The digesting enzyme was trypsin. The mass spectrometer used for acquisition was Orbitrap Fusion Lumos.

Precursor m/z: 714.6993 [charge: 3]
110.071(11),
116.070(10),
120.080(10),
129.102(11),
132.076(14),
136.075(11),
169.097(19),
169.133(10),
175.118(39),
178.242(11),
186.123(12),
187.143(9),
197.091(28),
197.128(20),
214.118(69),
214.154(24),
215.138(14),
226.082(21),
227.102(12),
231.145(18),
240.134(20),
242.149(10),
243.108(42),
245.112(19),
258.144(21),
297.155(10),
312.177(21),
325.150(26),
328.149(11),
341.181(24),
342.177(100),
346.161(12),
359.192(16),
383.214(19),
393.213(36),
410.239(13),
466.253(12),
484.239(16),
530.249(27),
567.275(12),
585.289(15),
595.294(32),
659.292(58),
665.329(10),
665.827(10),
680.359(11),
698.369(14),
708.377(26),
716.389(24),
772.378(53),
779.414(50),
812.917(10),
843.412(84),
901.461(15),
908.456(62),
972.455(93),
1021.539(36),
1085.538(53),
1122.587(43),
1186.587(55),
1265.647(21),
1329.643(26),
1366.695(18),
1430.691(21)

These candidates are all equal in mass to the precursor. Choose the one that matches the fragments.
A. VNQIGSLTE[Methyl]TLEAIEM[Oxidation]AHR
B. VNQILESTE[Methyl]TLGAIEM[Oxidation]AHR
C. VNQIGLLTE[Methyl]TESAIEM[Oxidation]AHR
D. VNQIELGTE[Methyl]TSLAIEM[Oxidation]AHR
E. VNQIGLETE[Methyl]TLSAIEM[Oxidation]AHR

The answer is A.

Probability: 90%
Peaks accounted for: imm. H at 110.071 | y1 at 175.118 | a2 at 186.123 | internal LT-CO at 187.143 | b2-NH3 at 197.091 | internal LT-H2O at 197.128 | b2 at 214.118 | internal QI-CO at 214.154 | internal LT at 215.138 | internal TE[Methyl]-H2O at 227.102 | internal IGS-H2O at 240.134 | internal QI at 242.149 | internal NQ at 243.108 | internal TE[Methyl] at 245.112 | internal IGS at 258.144 | y2 at 312.177 | b3-NH3 at 325.150 | internal TE[Methyl]T-H2O at 328.149 | b3 at 342.177 | internal TE[Methyl]T at 346.161 | internal GSLT at 359.192 | y3 at 383.214 | y4-CH4SO at 466.253 | y4 at 530.249 | y10-NH3++ at 585.289 | y5-CH4SO at 595.294 | y5 at 659.292 | y11++ at 665.329 | y11++ 13C at 665.827 | y6-CH4SO at 708.377 | y6 at 772.378 | y7-CH4SO at 779.414 | y7 at 843.412 | y8-CH4SO at 908.456 | y8 at 972.455 | y9-CH4SO at 1021.539 | y9 at 1085.538 | y10-CH4SO at 1122.587 | y10 at 1186.587 | y11-CH4SO at 1265.647 | y11 at 1329.643 | y12-CH4SO at 1366.695 | y12 at 1430.691